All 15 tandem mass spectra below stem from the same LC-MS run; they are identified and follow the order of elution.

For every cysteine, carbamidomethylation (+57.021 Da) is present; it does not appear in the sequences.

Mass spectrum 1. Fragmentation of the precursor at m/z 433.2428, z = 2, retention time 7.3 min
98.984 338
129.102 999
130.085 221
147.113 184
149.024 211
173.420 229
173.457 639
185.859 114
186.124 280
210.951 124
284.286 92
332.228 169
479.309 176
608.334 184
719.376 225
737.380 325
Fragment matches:
- 147.11: y1
- 332.23: y3
- 608.33: y5
- 737.38: y6
- 719.38: b6
- 129.10: y1-H2O
- 130.09: y1-NH3
Best candidate: KEEFGKK (prob. 0.95)

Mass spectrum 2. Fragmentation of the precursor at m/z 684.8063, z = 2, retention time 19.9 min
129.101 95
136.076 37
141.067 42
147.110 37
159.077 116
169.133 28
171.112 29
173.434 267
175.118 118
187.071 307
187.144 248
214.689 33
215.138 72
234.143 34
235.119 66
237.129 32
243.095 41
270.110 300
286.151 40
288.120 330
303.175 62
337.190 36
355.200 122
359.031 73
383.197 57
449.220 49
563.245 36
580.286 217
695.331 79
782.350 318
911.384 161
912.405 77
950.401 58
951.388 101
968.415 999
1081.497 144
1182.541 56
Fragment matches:
- 175.12: y1
- 303.18: y2
- 580.29: y4
- 782.35: y6
- 911.38: y7
- 968.42: y8
- 1081.50: y9
- 1182.54: y10
- 187.07: b2
- 288.12: b3
- 286.15: y2-NH3
- 449.22: y3-NH3
- 950.40: y8-H2O
- 951.39: y8-NH3
- 270.11: b3-H2O
- 383.20: b4-H2O
- 159.08: a2
- 171.11: int. IG
- 187.14: int. TI-CO
- 215.14: int. TI
- 136.08: Y immonium
Best candidate: GETIGESDNYQR (prob. 0.99)

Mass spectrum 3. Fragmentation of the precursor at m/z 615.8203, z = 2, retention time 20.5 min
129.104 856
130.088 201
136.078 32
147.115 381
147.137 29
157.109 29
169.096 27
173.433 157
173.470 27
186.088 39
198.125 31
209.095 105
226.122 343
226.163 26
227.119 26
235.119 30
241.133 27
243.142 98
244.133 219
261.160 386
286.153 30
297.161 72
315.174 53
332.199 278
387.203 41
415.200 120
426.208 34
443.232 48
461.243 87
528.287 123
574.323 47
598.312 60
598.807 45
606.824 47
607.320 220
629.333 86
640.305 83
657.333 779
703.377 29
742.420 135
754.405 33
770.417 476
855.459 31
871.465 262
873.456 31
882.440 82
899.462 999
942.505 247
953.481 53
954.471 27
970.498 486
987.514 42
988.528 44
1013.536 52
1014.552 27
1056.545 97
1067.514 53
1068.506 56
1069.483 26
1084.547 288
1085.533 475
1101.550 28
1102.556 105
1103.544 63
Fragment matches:
- 147.12: y1
- 261.16: y2
- 332.20: y3
- 461.24: y4
- 574.32: y5
- 703.38: y6
- 286.15: b2
- 415.20: b3
- 528.29: b4
- 657.33: b5
- 770.42: b6
- 899.46: b7
- 970.50: b8
- 1084.55: b9
- 129.10: y1-H2O
- 130.09: y1-NH3
- 244.13: y2-NH3
- 315.17: y3-NH3
- 443.23: y4-H2O
- 1056.55: y9-H2O
- 640.31: b5-NH3
- 882.44: b7-NH3
- 953.48: b8-NH3
- 1067.51: b9-NH3
- 387.20: a3
- 629.33: a5
- 742.42: a6
- 871.47: a7
- 942.51: a8
- 606.82: precursor-H2O++
- 607.32: precursor-NH3++
- 186.09: int. AN
Best candidate: REEIEIEANK (prob. 0.99)

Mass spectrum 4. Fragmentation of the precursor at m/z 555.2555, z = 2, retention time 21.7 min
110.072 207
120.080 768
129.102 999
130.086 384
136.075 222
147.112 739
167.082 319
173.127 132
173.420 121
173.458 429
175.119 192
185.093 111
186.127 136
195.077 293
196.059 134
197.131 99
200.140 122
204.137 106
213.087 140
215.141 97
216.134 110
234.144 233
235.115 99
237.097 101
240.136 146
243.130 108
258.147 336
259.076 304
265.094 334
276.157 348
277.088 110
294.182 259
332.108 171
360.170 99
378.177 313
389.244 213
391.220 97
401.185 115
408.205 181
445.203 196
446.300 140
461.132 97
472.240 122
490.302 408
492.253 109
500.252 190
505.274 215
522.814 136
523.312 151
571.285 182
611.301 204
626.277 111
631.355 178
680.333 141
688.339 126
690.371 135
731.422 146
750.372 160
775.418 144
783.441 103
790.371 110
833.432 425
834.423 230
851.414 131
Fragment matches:
- 147.11: y1
- 276.16: y2
- 389.24: y3
- 631.36: y5
- 833.43: y7
- 277.09: b2
- 129.10: y1-H2O
- 130.09: y1-NH3
- 258.15: y2-H2O
- 408.21: y7-H2O++
- 213.09: b2-CH4SO
- 259.08: b2-H2O
- 461.13: b4-H2O
Best candidate: EM(ox)SDELIEK (prob. 0.99)

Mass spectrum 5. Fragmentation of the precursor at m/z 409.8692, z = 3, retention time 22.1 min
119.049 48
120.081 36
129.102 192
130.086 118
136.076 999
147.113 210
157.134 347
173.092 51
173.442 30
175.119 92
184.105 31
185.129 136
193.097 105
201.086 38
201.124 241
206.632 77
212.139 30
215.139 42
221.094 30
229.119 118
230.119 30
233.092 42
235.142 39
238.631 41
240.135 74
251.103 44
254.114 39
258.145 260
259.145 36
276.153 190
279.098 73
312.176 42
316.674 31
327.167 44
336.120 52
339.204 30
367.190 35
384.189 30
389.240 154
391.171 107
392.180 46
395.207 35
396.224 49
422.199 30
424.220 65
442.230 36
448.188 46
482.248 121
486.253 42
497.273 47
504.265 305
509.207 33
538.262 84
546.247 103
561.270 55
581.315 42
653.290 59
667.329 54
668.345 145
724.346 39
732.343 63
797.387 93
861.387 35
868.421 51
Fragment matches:
- 147.11: y1
- 276.15: y2
- 389.24: y3
- 504.27: y4
- 667.33: y5
- 561.27: b5
- 129.10: y1-H2O
- 130.09: y1-NH3
- 258.15: y2-H2O
- 486.25: y4-H2O
- 212.14: b2-CH4SO
- 327.17: b3-CH4SO
- 497.27: b5-CH4SO
- 193.10: int. GY-CO
- 201.12: int. DL-CO
- 221.09: int. GY
- 229.12: int. DL
- 251.10: int. YD-CO
- 279.10: int. YD
- 336.12: int. GYD
- 392.18: int. YDL
- 136.08: Y immonium
Best candidate: M(ox)KDLGYDLEK (prob. 0.99)

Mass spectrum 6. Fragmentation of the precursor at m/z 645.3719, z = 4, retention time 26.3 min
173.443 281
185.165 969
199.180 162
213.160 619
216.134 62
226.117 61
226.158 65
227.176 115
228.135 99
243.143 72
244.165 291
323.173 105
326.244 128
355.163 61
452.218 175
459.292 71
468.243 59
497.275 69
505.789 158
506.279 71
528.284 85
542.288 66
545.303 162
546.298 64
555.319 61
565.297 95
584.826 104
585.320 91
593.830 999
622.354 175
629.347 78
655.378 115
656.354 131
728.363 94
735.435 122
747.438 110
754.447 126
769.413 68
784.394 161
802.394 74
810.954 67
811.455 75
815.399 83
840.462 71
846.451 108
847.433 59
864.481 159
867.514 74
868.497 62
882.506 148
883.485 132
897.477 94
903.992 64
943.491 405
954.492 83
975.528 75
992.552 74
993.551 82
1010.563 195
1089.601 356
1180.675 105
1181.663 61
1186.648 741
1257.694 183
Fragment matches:
- 244.17: y2
- 459.29: y4
- 622.35: y5
- 735.44: y6
- 864.48: y7
- 992.55: y8
- 1089.60: y9
- 545.30: y9++
- 1186.65: y10
- 593.83: y10++
- 1257.69: y11
- 629.35: y11++
- 213.16: b2
- 326.24: b3
- 811.46: b22+++
- 975.53: y8-NH3
- 584.83: y10-H2O++
- 585.32: y10-NH3++
- 185.17: a2
- 199.18: int. LI-CO
- 216.13: int. SK
- 226.12: int. PQ
- 227.18: int. LI
- 228.14: int. IN
- 323.17: int. PPQ
- 355.16: int. PQE
- 468.24: int. PQEI
- 565.30: int. PPQEI
- 728.36: int. PPQEIY
- 993.55: y8 isotope
Best candidate: IVLINKGEVQQVAPPQEIYSKPK (prob. 0.99)

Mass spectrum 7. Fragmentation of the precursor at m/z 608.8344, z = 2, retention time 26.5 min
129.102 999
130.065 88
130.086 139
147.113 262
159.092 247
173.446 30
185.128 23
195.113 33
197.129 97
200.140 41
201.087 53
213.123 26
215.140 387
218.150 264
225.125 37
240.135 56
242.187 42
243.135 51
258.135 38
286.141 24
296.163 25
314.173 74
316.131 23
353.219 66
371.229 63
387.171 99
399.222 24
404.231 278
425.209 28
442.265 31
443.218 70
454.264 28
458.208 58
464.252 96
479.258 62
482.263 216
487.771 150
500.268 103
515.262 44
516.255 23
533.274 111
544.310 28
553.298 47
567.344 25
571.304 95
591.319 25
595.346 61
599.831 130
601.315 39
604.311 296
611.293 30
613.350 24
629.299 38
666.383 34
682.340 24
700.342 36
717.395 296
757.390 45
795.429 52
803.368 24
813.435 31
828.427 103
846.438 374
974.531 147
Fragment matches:
- 147.11: y1
- 218.15: y2
- 404.23: y3
- 533.27: y4
- 604.31: y5
- 717.40: y6
- 846.44: y7
- 974.53: y8
- 487.77: y8++
- 544.31: y9++
- 243.14: b2
- 371.23: b3
- 500.27: b4
- 613.35: b5
- 813.44: b7
- 129.10: y1-H2O
- 130.09: y1-NH3
- 200.14: y2-H2O
- 515.26: y4-H2O
- 828.43: y7-H2O
- 479.26: y8-NH3++
- 225.13: b2-H2O
- 353.22: b3-H2O
- 482.26: b4-H2O
- 595.35: b5-H2O
- 666.38: b6-H2O
- 795.43: b7-H2O
- 215.14: a2
- 599.83: precursor-H2O++
- 185.13: int. IA
- 201.09: int. AE
- 242.19: int. LK
- 296.16: int. EIA-H2O
- 314.17: int. EIA
- 316.13: int. EW
- 442.27: int. KEIA
- 458.21: int. AEWA
- 159.09: W immonium
Best candidate: ELKEIAEWAK (prob. 0.99)

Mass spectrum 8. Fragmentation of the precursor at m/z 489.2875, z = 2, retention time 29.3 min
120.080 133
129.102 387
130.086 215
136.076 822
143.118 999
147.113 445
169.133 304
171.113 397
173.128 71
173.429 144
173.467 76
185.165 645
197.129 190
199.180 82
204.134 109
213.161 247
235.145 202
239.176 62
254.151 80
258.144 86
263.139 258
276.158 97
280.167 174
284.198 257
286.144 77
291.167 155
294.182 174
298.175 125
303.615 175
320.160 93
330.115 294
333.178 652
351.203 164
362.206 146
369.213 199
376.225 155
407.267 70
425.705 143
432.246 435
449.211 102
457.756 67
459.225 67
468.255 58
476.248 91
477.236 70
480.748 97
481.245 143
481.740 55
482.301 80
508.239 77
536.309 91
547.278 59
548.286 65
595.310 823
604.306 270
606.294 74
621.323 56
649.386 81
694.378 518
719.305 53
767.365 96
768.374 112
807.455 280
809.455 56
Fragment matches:
- 147.11: y1
- 276.16: y2
- 333.18: y3
- 432.25: y4
- 595.31: y5
- 694.38: y6
- 807.46: y7
- 171.11: b2
- 284.20: b3
- 129.10: y1-H2O
- 130.09: y1-NH3
- 258.14: y2-H2O
- 143.12: a2
- 185.17: int. LV-CO
- 213.16: int. LV
- 235.15: int. VY-CO
- 263.14: int. VY
- 320.16: int. YVG
- 362.21: int. VYV
- 376.23: int. LVY
- 136.08: Y immonium
Best candidate: GLLVYVGEK (prob. 0.99)

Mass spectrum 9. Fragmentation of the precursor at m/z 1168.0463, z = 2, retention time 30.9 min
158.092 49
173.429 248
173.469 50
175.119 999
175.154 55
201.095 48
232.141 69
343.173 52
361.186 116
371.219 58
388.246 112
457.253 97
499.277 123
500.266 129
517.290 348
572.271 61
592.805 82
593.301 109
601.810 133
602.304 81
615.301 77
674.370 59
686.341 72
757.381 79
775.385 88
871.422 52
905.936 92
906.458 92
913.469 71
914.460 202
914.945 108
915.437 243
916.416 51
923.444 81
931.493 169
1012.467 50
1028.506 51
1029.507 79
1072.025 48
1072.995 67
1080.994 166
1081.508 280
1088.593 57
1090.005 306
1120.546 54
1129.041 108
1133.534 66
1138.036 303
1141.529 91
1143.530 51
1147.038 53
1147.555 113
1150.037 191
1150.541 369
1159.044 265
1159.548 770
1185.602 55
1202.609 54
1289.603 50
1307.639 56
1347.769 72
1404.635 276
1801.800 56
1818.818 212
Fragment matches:
- 175.12: y1
- 388.25: y3
- 517.29: y4
- 931.49: y7
- 1202.61: y9
- 601.81: y9++
- 923.44: y14++
- 1289.60: b10
- 1404.64: b11
- 1818.82: b14
- 1080.99: b17++
- 158.09: y1-NH3
- 371.22: y3-NH3
- 499.28: y4-H2O
- 500.27: y4-NH3
- 615.30: y5-NH3
- 913.47: y7-H2O
- 914.46: y7-NH3
- 1028.51: y8-H2O
- 1185.60: y9-NH3
- 592.81: y9-H2O++
- 593.30: y9-NH3++
- 914.95: y14-NH3++
- 1801.80: b14-NH3
- 1159.04: precursor-H2O++
- 1159.55: precursor-NH3++
- 343.17: int. EGR
Best candidate: LFNDEVNWDRDWLDEGRR (prob. 0.90)

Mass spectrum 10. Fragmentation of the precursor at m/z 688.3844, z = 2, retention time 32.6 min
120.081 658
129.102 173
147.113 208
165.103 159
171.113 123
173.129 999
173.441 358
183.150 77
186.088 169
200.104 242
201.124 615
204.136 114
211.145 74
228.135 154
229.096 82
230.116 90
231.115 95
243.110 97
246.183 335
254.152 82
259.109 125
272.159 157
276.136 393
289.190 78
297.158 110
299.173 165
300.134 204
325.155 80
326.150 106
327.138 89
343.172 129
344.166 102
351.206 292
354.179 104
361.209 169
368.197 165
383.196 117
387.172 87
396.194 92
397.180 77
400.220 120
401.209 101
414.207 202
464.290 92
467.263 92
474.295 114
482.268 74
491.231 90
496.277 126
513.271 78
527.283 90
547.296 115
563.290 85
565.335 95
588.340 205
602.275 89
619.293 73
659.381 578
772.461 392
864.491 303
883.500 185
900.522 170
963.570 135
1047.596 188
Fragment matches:
- 147.11: y1
- 204.14: y2
- 351.21: y3
- 464.29: y4
- 565.34: y5
- 864.49: y8
- 963.57: y9
- 171.11: b2
- 228.14: b3
- 129.10: y1-H2O
- 325.16: b4-NH3
- 396.19: b5-NH3
- 120.08: F immonium
Best candidate: IGGNAVADITIFGK (prob. 0.99)
Looks chimeric with: SLAQFQNTQFQIANLDVK/3 at m/z 689.03, with b2 201.12, y2 246.18, y3 361.21, b4 400.22, y4 474.30, y5 588.34, y6 659.38, y7 772.46, y8 900.52, y9 1047.60

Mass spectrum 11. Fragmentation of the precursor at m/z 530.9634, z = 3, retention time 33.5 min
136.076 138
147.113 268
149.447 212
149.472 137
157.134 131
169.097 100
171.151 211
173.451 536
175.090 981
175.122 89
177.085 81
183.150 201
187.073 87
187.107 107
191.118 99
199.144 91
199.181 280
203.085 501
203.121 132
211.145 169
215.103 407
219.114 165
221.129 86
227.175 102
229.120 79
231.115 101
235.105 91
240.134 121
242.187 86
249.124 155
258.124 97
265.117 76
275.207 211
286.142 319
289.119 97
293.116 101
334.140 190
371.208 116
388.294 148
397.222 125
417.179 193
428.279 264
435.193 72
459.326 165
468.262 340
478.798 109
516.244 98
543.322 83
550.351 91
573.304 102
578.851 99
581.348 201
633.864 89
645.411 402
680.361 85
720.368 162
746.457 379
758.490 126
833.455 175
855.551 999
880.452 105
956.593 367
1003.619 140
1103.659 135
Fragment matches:
- 147.11: y1
- 275.21: y2
- 388.29: y3
- 459.33: y4
- 645.41: y5
- 758.49: y6
- 855.55: y7
- 428.28: y7++
- 956.59: y8
- 478.80: y8++
- 1103.66: y9
- 203.09: b2
- 417.18: b4
- 543.32: y9-H2O++
- 578.85: y10-H2O++
- 175.09: a2
- 183.15: int. PI-CO
- 187.07: int. DA
- 187.11: int. VD-CO
- 191.12: int. AF-CO
- 203.12: int. MV-CO
- 211.15: int. PI
- 215.10: int. VD
- 219.11: int. AF
- 221.13: int. FT-CO
- 231.12: int. MV
- 242.19: int. LK
- 249.12: int. FT
- 258.12: int. WA
- 286.14: int. VDA
- 334.14: int. DAF
- 371.21: int. IWA
- 397.22: int. PIW
- 468.26: int. PIWA
Best candidate: AMVDAFTPIWALKK (prob. 0.99)

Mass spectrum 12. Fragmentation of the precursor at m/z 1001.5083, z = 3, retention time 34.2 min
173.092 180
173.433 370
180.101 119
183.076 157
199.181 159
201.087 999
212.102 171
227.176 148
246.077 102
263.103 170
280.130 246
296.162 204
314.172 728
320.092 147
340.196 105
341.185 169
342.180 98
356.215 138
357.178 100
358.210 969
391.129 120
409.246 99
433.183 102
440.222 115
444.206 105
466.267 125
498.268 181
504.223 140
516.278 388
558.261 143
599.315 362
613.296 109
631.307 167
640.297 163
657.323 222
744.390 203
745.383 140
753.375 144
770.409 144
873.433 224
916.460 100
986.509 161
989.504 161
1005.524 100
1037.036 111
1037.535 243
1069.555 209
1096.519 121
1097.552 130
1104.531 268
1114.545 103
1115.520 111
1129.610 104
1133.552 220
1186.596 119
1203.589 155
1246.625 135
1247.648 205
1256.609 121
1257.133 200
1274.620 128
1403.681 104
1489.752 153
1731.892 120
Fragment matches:
- 358.21: y3
- 516.28: y5
- 744.39: y7
- 873.43: y8
- 986.51: y9
- 1133.55: y10
- 1246.63: y11
- 1489.75: y13
- 745.38: y13++
- 1731.89: y15
- 1037.04: y18++
- 201.09: b2
- 314.17: b3
- 631.31: b6
- 1186.60: b21++
- 340.20: y3-H2O
- 341.19: y3-NH3
- 498.27: y5-H2O
- 1069.56: y10-CH4SO
- 183.08: b2-H2O
- 296.16: b3-H2O
- 409.25: b4-H2O
- 466.27: b5-H2O
- 613.30: b6-H2O
- 753.38: b8-CH4SO
- 173.09: a2
- 199.18: int. LL-CO
- 212.10: int. PN
- 227.18: int. LL
- 320.09: int. GM(ox)D
- 342.18: int. NQV
- 357.18: int. QVE
- 391.13: int. GM(ox)DA
- 1037.54: y18++ isotope
Best candidate: EALLGM(ox)DALNQVEIDKIM(ox)LELDGTPNK (prob. 0.99)

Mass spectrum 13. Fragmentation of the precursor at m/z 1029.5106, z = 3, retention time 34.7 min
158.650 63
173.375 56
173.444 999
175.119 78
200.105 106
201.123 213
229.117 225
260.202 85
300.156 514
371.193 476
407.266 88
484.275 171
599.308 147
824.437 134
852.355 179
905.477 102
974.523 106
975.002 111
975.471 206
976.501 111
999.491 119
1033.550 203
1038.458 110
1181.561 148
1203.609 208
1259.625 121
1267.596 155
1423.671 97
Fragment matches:
- 260.20: y2
- 407.27: y3
- 905.48: y7
- 1033.55: y9
- 1267.60: y11
- 229.12: b2
- 300.16: b3
- 371.19: b4
- 484.28: b5
- 1259.63: b12
- 1203.61: y11-CH4SO
- 201.12: a2
- 200.11: int. AQ
Best candidate: DLAAIAM(ox)SYGHIYVAQVSM(ox)GANQQQFIK (prob. 0.90)

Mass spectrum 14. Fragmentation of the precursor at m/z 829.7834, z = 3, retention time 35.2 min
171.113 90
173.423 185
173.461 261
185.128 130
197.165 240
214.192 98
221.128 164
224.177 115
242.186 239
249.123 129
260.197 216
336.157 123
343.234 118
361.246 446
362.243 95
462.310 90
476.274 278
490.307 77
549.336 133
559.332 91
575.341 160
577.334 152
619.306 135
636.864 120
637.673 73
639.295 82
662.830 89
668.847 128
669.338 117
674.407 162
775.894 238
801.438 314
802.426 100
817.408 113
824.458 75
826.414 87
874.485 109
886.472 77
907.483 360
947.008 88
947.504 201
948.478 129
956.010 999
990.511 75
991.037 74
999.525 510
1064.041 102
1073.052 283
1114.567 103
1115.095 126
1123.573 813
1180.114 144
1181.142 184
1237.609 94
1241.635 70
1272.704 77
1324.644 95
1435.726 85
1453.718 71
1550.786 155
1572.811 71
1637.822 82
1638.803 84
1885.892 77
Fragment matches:
- 260.20: y2
- 361.25: y3
- 476.27: y4
- 575.34: y5
- 674.41: y6
- 874.49: y8
- 1272.70: y11
- 636.86: y11++
- 801.44: y14++
- 956.01: y17++
- 999.53: y18++
- 1073.05: y19++
- 1123.57: y20++
- 1180.11: y21++
- 242.19: b2
- 343.23: b3
- 490.31: b4
- 577.33: b5
- 886.47: b8
- 907.48: b16++
- 1064.04: b19++
- 1114.57: b20++
- 947.01: y17-H2O++
- 947.50: y17-NH3++
- 990.51: y18-H2O++
- 224.18: b2-H2O
- 559.33: b5-H2O
- 948.48: b17-NH3++
- 214.19: a2
- 462.31: a4
- 185.13: int. IA
- 221.13: int. TF-CO
- 249.12: int. TF
- 336.16: int. TFS
- 639.30: int. PPDITD
Best candidate: KITFSPPDITDREIAEVVDTLK (prob. 0.99)

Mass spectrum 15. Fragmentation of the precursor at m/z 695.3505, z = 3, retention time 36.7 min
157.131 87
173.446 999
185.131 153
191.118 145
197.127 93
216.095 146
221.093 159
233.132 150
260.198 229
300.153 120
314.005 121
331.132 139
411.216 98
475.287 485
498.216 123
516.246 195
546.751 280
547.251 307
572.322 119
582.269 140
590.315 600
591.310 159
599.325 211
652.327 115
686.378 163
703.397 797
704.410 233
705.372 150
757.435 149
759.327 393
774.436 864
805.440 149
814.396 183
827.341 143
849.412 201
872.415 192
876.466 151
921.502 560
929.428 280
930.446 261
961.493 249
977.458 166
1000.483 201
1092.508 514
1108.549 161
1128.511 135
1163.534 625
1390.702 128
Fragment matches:
- 260.20: y2
- 475.29: y4
- 590.32: y5
- 703.40: y6
- 774.44: y7
- 921.50: y8
- 221.09: b2
- 849.41: b7
- 977.46: b8
- 1092.51: b9
- 546.75: b9++
- 1163.53: b10
- 582.27: b10++
- 686.38: y6-NH3
- 300.15: int. ALD
- 547.25: b9++ isotope
Best candidate: YGITREEQDAFALDSQLK (prob. 0.99)

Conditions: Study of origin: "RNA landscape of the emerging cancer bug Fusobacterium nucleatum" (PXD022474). Sample source (organism): Fusobacterium nucleatum subsp. nucleatum ATCC 23726. Proteins alkylated, acetone precipitated and trypsin digested; peptides desalted and analysed by nano LC-MS/MS on an Orbitrap Fusion with PicoView ion source. The sample: strain: ATCC 23726. Protein digestion was performed with trypsin. The instrument in this experiment was Orbitrap Fusion; ions were fragmented by HCD.